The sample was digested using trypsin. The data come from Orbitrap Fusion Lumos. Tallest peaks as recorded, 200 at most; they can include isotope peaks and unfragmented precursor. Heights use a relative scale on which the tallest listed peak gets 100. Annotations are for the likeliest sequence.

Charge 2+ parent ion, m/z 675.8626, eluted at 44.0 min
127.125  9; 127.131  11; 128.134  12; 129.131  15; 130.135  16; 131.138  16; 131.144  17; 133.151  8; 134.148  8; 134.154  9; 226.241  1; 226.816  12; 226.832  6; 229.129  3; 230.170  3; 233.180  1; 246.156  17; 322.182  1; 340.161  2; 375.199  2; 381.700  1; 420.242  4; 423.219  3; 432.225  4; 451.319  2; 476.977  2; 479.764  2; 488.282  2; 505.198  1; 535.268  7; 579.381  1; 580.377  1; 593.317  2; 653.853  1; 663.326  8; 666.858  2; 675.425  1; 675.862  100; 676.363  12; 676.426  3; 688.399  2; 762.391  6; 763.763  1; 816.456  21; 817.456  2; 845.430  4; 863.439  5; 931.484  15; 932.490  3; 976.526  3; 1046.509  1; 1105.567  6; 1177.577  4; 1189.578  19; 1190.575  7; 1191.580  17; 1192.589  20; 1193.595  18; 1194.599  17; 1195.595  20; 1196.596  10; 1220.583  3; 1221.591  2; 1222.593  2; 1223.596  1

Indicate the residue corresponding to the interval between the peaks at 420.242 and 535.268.
The gap equals 115.026 and corresponds to aspartate (D), which has a residue mass of 115.027.

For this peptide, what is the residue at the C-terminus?
Residue: arginine (R).

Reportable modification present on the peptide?
Yes, as follows: a TMTpro tag on the N-terminus.

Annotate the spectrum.
246.16 (y2) | 375.20 (y3) | 488.28 (y4) | 688.40 (y6) | 816.46 (y7) | 931.48 (y8) | 420.24 (b1) | 535.27 (b2) | 663.33 (b3) | 762.39 (b4) | 863.44 (b5) | 976.53 (b6) | 1105.57 (b7) | 229.13 (y2-NH3) | 845.43 (b5-H2O) | 666.86 (precursor-H2O^2) | 675.86 (precursor^2) | 127.13 (tag reporter) | 127.13 (tag reporter) | 128.13 (tag reporter) | 129.13 (tag reporter) | 130.14 (tag reporter) | 131.14 (tag reporter) | 131.14 (tag reporter) | 133.15 (tag reporter) | 134.15 (tag reporter) | 134.15 (tag reporter) | 676.36 (precursor^2 iso1) | 817.46 (y7 iso1) | 932.49 (y8 iso1)

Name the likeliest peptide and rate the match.
(tmtpro)-DDQVTLEAR
Assignment confidence: 99%

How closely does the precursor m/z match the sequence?
The deviation from the calculated m/z of 675.8629 is -0.4 ppm.

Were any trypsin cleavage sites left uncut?
Count: 0.